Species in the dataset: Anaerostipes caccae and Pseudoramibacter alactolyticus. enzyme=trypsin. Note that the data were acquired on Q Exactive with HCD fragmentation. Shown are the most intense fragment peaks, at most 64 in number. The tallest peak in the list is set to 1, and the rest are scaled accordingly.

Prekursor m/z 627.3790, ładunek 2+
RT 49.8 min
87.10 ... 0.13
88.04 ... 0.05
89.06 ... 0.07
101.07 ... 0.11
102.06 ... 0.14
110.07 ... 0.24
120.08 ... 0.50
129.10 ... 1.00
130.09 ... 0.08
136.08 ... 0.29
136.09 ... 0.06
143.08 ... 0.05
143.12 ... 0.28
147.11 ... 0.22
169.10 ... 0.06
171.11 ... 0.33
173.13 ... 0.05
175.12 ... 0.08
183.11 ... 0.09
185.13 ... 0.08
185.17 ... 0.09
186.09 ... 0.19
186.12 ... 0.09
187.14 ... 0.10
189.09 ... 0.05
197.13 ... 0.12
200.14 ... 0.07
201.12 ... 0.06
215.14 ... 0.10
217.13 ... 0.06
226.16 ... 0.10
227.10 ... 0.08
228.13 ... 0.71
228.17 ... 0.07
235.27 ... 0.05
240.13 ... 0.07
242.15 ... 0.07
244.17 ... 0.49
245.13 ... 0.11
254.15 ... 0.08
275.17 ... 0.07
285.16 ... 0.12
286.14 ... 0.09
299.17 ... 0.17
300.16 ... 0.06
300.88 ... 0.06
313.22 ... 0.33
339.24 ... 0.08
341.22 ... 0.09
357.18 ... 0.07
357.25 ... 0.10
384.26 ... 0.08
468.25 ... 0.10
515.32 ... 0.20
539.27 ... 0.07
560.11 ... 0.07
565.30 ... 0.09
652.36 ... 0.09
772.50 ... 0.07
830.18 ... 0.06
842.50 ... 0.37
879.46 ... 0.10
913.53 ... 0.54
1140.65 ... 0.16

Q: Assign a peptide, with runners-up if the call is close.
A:
- LGGLADVIGTLPK 0.99

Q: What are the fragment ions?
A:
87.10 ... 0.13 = ?
88.04 ... 0.05 = D immonium
89.06 ... 0.07 = ?
101.07 ... 0.11 = ?
102.06 ... 0.14 = ?
110.07 ... 0.24 = ?
120.08 ... 0.50 = ?
129.10 ... 1.00 = y1-H2O
130.09 ... 0.08 = y1-NH3
136.08 ... 0.29 = ?
136.09 ... 0.06 = ?
143.08 ... 0.05 = ?
143.12 ... 0.28 = a2
147.11 ... 0.22 = y1
169.10 ... 0.06 = ?
171.11 ... 0.33 = b2
173.13 ... 0.05 = ?
175.12 ... 0.08 = ?
183.11 ... 0.09 = ?
185.13 ... 0.08 = ?
185.17 ... 0.09 = ?
186.09 ... 0.19 = ?
186.12 ... 0.09 = ?
187.14 ... 0.10 = ?
189.09 ... 0.05 = ?
197.13 ... 0.12 = ?
200.14 ... 0.07 = a3
201.12 ... 0.06 = ?
215.14 ... 0.10 = ?
217.13 ... 0.06 = ?
226.16 ... 0.10 = y2-H2O
227.10 ... 0.08 = ?
228.13 ... 0.71 = b3
228.17 ... 0.07 = ?
235.27 ... 0.05 = ?
240.13 ... 0.07 = ?
242.15 ... 0.07 = int(GLA)
244.17 ... 0.49 = y2
245.13 ... 0.11 = ?
254.15 ... 0.08 = ?
275.17 ... 0.07 = ?
285.16 ... 0.12 = ?
286.14 ... 0.09 = int(ADV)
299.17 ... 0.17 = int(GGLA)
300.16 ... 0.06 = int(LAD)
300.88 ... 0.06 = ?
313.22 ... 0.33 = a4
339.24 ... 0.08 = y3-H2O
341.22 ... 0.09 = b4
357.18 ... 0.07 = int(GLAD)
357.25 ... 0.10 = y3
384.26 ... 0.08 = ?
468.25 ... 0.10 = ?
515.32 ... 0.20 = y5
539.27 ... 0.07 = ?
560.11 ... 0.07 = ?
565.30 ... 0.09 = ?
652.36 ... 0.09 = ?
772.50 ... 0.07 = ?
830.18 ... 0.06 = ?
842.50 ... 0.37 = y8
879.46 ... 0.10 = ?
913.53 ... 0.54 = y9
1140.65 ... 0.16 = y12

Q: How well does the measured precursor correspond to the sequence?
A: That is an error of +3.5 ppm, since the calculated m/z is 627.3768.

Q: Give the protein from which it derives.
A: Glycogen synthase (glgA, B0M9V8, Anaerostipes caccae), residues 24 to 36.